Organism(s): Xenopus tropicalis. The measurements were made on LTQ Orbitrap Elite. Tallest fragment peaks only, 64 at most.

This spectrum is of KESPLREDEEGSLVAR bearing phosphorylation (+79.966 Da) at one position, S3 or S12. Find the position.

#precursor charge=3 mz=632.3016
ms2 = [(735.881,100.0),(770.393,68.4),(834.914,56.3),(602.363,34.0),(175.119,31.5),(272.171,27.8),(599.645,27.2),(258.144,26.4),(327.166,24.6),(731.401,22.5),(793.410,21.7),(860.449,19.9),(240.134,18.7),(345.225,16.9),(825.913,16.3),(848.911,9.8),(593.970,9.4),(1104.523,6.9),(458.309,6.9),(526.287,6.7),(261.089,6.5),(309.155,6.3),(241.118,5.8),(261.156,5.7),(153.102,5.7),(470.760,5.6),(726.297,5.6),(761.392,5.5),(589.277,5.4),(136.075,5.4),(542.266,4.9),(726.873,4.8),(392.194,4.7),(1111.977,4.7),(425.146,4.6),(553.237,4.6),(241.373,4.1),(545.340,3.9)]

site: S3 | peptide: KES[+79.9663]PLREDEEGSLVAR. Looking at y6 at 602.363, y7 at 731.401 and y13 2+ at 735.881, the match is with S3, not with S12.

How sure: 0.99
Identified fragments: 175.119 = y1, 240.134 = b2-H2O, 241.118 = b2-NH3, 258.144 = b2, 327.166 = b3-H3PO4, 345.225 = y3, 425.146 = b3, 458.309 = y4, 545.340 = y5, 599.645 = p-H3PO4 3+, 602.363 = y6, 731.401 = y7, 735.881 = y13 2+, 770.393 = y14-H3PO4 2+, 834.914 = y15-H3PO4 2+, 860.449 = y8, 1104.523 = y10